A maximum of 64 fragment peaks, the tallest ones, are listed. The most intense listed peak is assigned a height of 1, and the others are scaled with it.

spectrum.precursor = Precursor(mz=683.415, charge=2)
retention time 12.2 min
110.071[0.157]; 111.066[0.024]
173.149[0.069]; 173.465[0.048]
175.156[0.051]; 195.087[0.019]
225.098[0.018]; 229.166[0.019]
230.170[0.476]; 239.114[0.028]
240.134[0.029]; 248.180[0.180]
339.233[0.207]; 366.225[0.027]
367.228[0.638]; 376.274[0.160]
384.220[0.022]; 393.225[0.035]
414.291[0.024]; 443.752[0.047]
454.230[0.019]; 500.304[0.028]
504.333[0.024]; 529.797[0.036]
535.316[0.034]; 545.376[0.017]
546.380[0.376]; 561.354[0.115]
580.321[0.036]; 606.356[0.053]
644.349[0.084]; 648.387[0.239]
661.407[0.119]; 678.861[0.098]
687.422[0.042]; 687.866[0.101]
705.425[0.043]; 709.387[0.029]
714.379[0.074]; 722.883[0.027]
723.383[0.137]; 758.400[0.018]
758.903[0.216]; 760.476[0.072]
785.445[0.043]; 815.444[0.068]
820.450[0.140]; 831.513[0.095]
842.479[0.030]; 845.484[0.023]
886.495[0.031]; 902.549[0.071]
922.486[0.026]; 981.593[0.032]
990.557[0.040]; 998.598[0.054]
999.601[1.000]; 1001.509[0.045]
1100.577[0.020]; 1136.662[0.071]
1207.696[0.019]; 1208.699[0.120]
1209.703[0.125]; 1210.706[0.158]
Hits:
1) (tmt)-HPAAVDGLK(tmt) (firm, 99%)
Modified residues: a TMT 6/10/11-plex tag on the N-terminus and a TMT 6/10/11-plex tag on K9
Chemical formula: C56[13C]8H106N14[15N]2O16
Intensity explained: 58%
Bond coverage: 7 of 8
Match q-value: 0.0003
From protein: AMP-dependent synthetase/ligase domain-containing protein (CTHT_0030170, G0S3P9)
Residues: 37-45
Protein's organism: Chaetomium thermophilum
Order taken from the database: G7-L8
Annotation: 376.274 = y1; 546.380 = y3; 661.407 = y4; 760.476 = y5; 831.513 = y6; 902.549 = y7; 999.601 = y8; 500.304 = y8 2+; 367.228 = b1; 535.316 = b3; 606.356 = b4; 705.425 = b5; 820.450 = b6; 990.557 = b8; 981.593 = y8-H2O; 339.233 = a1; 240.134 = PAA internal; 454.230 = PAAVD internal; 110.071 = immonium H; 230.170 = intact tag

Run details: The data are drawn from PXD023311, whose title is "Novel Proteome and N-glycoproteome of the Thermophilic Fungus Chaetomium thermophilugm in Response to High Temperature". Taxon: Thermochaetoides thermophila. Recorded for this sample: strain: CGMCC 3.17990; material: mycelium; medium: CCM medium; time: 3 days growth; temperature: 30, 50 and 55 °C mixed in one TMT set; fraction: 4. Protease used: trypsin. Instrument: Q Exactive Plus; fragmentation: HCD.